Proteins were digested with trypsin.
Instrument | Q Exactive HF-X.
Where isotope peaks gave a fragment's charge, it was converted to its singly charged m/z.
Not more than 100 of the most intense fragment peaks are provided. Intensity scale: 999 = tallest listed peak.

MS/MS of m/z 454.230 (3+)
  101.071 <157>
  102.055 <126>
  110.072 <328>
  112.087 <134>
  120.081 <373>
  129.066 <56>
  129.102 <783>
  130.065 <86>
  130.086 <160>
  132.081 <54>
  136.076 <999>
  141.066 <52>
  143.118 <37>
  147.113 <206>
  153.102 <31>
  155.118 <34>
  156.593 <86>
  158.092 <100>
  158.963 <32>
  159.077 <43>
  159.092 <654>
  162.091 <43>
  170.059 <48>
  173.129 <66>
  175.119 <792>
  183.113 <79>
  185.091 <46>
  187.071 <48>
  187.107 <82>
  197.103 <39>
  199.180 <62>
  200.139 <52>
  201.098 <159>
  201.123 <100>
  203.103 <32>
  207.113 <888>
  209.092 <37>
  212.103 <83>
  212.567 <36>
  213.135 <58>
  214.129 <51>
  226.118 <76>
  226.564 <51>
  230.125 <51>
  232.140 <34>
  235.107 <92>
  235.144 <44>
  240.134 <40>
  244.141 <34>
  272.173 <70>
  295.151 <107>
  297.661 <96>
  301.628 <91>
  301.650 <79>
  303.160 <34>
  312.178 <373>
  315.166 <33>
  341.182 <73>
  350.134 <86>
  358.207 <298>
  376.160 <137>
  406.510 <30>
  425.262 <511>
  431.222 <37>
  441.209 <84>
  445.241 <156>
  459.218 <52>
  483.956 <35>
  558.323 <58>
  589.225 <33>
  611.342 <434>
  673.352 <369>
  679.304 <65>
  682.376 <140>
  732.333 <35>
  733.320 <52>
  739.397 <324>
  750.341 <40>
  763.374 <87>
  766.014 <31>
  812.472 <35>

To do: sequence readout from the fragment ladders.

Precursor: m/z 454.230; charge: 3+; neutral mass: 1359.668 Da.

Reading the y ions from the C-terminus, with water plus a proton (19.018) as the start:
y1 175.119: +156.101 = R
y2 312.178: +137.059 = H
y3 425.262: +113.084 = L/I
y4 611.342: +186.080 = W
y5 682.376: +71.034 = A
y6 739.397: +57.021 = G
Delta mass, final y ion to intact peptide (MH+): 621.28 = a stretch that the mass alone does not identify

b series, reading in from the N-terminus, initial value a proton (1.007):
b2 200.139: +199.132 = a gap, perhaps A + K
b3 315.166: +115.027 = D
b5 459.218: +144.052 = a gap, perhaps G + S
b7 679.304: +220.086 = a gap, perhaps G + Y
b8 750.341: +71.037 = A

From b 459.218, y 739.397 and the neutral mass: 163.07 = Y

Result: [199.132 Da]D[144.052 Da]YGAWLHR, incomplete where a mass is shown. Leu and Ile weigh the same, so both are written L.

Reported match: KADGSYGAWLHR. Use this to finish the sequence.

199.132 Da is KA, whose residues add up to 199.132.
144.052 Da is GS, whose residues add up to 144.053.
Total: 1359.668 Da calculated, 1359.668 Da from the precursor.

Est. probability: 0.99
Fragment ions:
175.119,y1
312.178,y2
156.593,y2^2
425.262,y3
213.135,y3^2
611.342,y4
682.376,y5
739.397,y6
200.139,b2
315.166,b3
459.218,b5
679.304,b7
750.341,b8
158.092,y1-NH3
295.151,y2-NH3
297.661,y4-NH3^2
183.113,b2-NH3
441.209,b5-H2O
732.333,b8-H2O
733.320,b8-NH3
431.222,a5
101.071,internal-GA-CO
129.066,internal-GA
159.077,internal-AD-CO
187.071,internal-AD
110.072,imm. H
112.087,imm. R-NH3
136.076,imm. Y
159.092,imm. W